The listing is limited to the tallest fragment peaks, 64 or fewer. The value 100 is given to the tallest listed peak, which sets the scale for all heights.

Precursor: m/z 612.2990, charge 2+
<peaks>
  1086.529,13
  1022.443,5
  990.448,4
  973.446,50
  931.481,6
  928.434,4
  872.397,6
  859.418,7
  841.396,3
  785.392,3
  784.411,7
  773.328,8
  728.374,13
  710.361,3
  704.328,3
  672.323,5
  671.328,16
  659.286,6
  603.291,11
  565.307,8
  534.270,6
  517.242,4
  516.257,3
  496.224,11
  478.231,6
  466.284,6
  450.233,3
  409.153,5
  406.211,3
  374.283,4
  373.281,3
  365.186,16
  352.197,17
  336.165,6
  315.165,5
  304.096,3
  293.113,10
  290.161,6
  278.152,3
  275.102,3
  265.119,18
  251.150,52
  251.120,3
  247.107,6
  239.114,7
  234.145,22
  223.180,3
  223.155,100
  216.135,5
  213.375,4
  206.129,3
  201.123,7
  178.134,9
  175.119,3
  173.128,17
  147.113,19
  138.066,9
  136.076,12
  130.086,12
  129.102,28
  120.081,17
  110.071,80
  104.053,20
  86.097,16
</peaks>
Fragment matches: {"y1 +K": 147.113, "y2 +S": 234.145, "y3 +M": 365.186, "y4 +M": 496.224, "y5 +Y": 659.286, "y6 +N": 773.328, "y7 +V": 872.397, "y8 +T": 973.446, "y9 +I": 1086.529, "b2 +HI": 251.150, "b3 +T": 352.197, "b5 +VN": 565.307, "b6 +Y": 728.374, "b7 +M": 859.418, "b8 +M": 990.448, "y1-H2O": 129.102, "y1-NH3": 130.086, "y2-H2O": 216.135, "b6-H2O": 710.361, "b7-H2O": 841.396, "a2": 223.155, "prec-H2O^2": 603.291, "internal-TV-CO": 173.128, "internal-TV": 201.123, "internal-TVN": 315.165, "internal-NYM": 409.153, "internal-TVNY": 478.231, "L/I immonium": 86.097, "M immonium": 104.053, "H immonium": 110.071, "Y immonium": 136.076}
Best hit: HITVNYMMSK 99%
Elemental formula: C53H86N14O15S2
Calculated monoisotopic mass: 1222.5839 Da
Precursor mass error: -0.3 ppm
Share of listed intensity explained: 75%
Bonds covered: 9 of 9
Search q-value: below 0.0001
Source protein: Tyrosine--tRNA ligase (tyrS, A0ABY0V003)
Precursor neutral mass: 1222.583 Da

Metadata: Derived from Maribacter sp. MAR_2009_72. Recorded for this sample: strain: MAR_2009_72 (DSM 29384); material: cells; medium: HaHa_100V with 0.3 g/L casamino acids; treatment: galactose; dose: 2 g/L; time: harvest at OD600 0.25. Protease used: trypsin. Which instrument and fragmentation? Q Exactive HF and HCD.